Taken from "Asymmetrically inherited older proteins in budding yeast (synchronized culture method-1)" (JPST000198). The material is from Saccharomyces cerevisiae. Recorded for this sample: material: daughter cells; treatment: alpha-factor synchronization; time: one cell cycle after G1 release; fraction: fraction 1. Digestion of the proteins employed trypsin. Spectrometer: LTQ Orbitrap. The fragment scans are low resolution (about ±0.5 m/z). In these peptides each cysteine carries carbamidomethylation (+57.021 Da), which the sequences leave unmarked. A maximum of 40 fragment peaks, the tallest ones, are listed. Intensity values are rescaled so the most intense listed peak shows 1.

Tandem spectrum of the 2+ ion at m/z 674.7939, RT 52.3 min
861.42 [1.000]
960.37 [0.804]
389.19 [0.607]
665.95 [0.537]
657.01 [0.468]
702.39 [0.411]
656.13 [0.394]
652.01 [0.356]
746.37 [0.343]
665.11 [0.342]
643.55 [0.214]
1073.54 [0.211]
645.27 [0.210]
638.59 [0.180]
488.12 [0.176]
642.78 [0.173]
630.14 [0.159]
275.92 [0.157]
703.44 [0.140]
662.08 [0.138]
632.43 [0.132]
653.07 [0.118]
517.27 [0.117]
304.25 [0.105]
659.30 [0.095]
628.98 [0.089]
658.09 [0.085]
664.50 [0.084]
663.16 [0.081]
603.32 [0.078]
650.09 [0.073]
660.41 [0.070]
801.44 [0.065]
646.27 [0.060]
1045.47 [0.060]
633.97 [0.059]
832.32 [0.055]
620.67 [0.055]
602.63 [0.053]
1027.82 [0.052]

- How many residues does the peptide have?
  It has 11 residues.

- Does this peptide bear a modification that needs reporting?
  The answer is no.

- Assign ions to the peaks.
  [(304.25, "y2"), (517.27, "y4"), (632.43, "y5"), (746.37, "y6"), (861.42, "y7"), (960.37, "y8"), (1073.54, "y9"), (389.19, "b3"), (488.12, "b4"), (603.32, "b5"), (832.32, "b7"), (1045.47, "b9"), (665.95, "prec-H2O++")]

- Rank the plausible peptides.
  CDIVDNDNVER
Reliability: 0.99

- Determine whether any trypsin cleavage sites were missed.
  Missed sites: 0.